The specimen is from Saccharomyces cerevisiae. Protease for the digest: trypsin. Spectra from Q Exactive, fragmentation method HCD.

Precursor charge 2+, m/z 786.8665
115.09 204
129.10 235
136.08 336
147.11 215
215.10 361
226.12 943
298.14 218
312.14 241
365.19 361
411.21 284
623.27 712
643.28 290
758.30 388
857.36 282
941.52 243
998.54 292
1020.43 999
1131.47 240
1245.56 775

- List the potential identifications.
  VDLPQYVDYDSMK (prob. 99%)

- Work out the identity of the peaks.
  y1 (147.11), y3 (365.19), y5 (643.28), y6 (758.30), y7 (857.36), y8 (1020.43), y10 (1245.56), y10²⁺ (623.27), b2 (215.10), y1-H2O (129.10), y9-NH3 (1131.47), int. PQ (226.12), imm(Y) (136.08)

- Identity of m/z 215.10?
  m/z 215.10 corresponds to b2, i.e. the first 2 residues (VD), charge 1+.

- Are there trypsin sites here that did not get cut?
  None present.

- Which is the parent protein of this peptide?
  E3 ubiquitin-protein ligase RSP5 (RSP5, P39940), residues 781 to 793.

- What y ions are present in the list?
  y1, y3, y5, y6, y7, y8 and y10.